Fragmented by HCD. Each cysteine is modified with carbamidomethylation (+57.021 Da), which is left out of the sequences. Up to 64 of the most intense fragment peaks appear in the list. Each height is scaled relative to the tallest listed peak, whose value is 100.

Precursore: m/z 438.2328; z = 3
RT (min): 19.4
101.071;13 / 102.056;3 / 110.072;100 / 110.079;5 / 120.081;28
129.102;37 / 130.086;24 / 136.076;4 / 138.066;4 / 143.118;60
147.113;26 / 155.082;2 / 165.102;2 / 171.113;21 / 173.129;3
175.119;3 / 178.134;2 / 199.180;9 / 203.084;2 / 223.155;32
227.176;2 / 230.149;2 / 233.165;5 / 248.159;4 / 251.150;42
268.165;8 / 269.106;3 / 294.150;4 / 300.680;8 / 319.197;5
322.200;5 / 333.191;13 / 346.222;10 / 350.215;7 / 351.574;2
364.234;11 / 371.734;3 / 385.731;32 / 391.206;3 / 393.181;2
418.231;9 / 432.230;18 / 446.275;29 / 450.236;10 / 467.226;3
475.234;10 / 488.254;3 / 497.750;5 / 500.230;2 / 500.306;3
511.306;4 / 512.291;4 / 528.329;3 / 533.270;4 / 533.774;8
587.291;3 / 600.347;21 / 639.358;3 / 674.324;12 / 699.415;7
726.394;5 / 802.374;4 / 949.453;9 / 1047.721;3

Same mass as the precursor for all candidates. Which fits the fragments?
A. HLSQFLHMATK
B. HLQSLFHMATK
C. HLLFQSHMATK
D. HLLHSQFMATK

Candidate C: HLLFQSHMATK.

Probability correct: 0.99
Fragment ions: 101.071 imm Q, 110.072 imm H, 120.081 imm F, 129.102 y1-H2O, 130.086 y1-NH3, 147.113 y1, 199.180 internal LL-CO, 203.084 internal MA, 223.155 a2, 227.176 internal LL, 230.149 y2-H2O, 248.159 y2, 251.150 b2, 269.106 internal HM, 294.150 y5^2+, 319.197 y3, 346.222 b3-H2O, 364.234 b3, 393.181 y7-NH3^2+, 432.230 b7^2+, 450.236 y4, 475.234 y8^2+, 497.750 b8^2+, 511.306 b4, 533.270 b9^2+, 587.291 y5, 639.358 b5, 674.324 y6, 726.394 b6, 802.374 y7, 949.453 y8